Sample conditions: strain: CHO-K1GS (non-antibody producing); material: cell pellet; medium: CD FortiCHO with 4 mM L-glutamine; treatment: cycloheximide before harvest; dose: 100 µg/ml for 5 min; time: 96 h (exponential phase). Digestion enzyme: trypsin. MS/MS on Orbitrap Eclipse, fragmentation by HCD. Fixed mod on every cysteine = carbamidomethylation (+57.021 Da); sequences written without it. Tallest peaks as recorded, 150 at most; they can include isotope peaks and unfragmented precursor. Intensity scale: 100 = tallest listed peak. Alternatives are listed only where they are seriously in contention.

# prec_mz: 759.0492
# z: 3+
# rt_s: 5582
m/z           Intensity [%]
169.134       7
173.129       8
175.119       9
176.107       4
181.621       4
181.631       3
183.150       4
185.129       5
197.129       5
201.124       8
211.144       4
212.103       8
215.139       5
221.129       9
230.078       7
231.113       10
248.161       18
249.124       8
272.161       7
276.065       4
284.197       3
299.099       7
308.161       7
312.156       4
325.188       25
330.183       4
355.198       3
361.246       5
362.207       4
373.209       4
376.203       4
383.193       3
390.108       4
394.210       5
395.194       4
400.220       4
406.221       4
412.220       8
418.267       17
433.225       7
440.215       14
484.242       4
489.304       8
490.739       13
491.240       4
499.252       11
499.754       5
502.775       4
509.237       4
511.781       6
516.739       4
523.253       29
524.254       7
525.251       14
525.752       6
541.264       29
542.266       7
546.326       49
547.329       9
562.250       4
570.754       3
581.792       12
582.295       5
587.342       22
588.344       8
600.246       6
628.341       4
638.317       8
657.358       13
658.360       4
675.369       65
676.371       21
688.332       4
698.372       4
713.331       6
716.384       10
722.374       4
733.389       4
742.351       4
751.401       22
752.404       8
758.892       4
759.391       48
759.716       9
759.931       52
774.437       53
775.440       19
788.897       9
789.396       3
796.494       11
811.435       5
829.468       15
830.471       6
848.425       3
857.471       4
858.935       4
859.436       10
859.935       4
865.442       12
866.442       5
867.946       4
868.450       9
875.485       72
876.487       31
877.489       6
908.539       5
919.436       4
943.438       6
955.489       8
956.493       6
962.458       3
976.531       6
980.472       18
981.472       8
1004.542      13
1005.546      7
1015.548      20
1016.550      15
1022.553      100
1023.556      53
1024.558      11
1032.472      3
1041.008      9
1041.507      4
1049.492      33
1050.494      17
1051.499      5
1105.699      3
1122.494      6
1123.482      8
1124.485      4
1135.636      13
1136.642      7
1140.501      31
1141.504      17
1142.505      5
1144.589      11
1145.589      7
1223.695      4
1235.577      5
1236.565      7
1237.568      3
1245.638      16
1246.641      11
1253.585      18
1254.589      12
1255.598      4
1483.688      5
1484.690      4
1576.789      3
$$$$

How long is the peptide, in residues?
Number of residues: 21.

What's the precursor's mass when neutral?
2274.126 Da, which is the difference m/z − 1.00728 multiplied by 3.

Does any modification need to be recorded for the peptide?
No modification to report.

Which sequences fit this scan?
NPLSEPLNDCIFTVEGAGLTK
Assignment confidence: 0.95
Alternatives: none

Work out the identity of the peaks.
y2 = 248.161; y3 = 361.246; y4 = 418.267; y5 = 489.304; y6 = 546.326; y7 = 675.369; y8 = 774.437; y9 = 875.485; y10 = 1022.553; y10^2 = 511.781; y11 = 1135.636; y16^2 = 867.946; b2 = 212.103; b3 = 325.188; b4 = 412.220; b5 = 541.264; b6 = 638.317; b7 = 751.401; b8 = 865.442; b9 = 980.472; b10 = 1140.501; b11 = 1253.585; y4-NH3^2 = 201.124; y7-H2O = 657.358; y9-H2O = 857.471; y10-H2O = 1004.542; y10-H2O^2 = 502.775; y16-H2O^2 = 858.935; y16-NH3^2 = 859.436; b3-NH3 = 308.161; b4-H2O = 394.210; b4-NH3 = 395.194; b5-H2O = 523.253; b7-H2O = 733.389; b8-NH3 = 848.425; b9-H2O = 962.458; b10-H2O = 1122.494; b10-NH3 = 1123.482; b11-H2O = 1235.577; b11-NH3 = 1236.565; b13-H2O = 1483.688; int PL-CO = 183.150; int LT-H2O = 197.129; int PL = 211.144; int LT = 215.139; int FT-CO = 221.129; int ND = 230.078; int FT-H2O = 231.113; int FT = 249.124; int DC = 276.065; int IFT = 362.207; int NDC = 390.108; int PLND = 440.215; int PLNDC = 600.246; int PLNDCI = 713.331; b5-H2O isotope = 524.254; b5 isotope = 542.266; y6 isotope = 547.329; y7-H2O isotope = 658.360; y7 isotope = 676.371; b7 isotope = 752.404; y8 isotope = 775.440; y16-NH3^2 isotope = 859.935; b8 isotope = 866.442; y9 isotope = 876.487; y9 2nd isotope = 877.489; b9 isotope = 981.472; y10-H2O isotope = 1005.546; y10 isotope = 1023.556; y10 2nd isotope = 1024.558; b10-NH3 isotope = 1124.485; y11 isotope = 1136.642; b10 isotope = 1141.504; b10 2nd isotope = 1142.505; b11-NH3 isotope = 1237.568; b11 isotope = 1254.589; b11 2nd isotope = 1255.598; b13-H2O isotope = 1484.690
Likely co-fragmented peptide: TGITEWLEPLETK [z=2] - b3 = 272.161; b4 = 373.209; y5 = 587.342; b6 = 688.332; y6 = 716.384; y7 = 829.468; y8 = 1015.548; y9 = 1144.589; y10 = 1245.638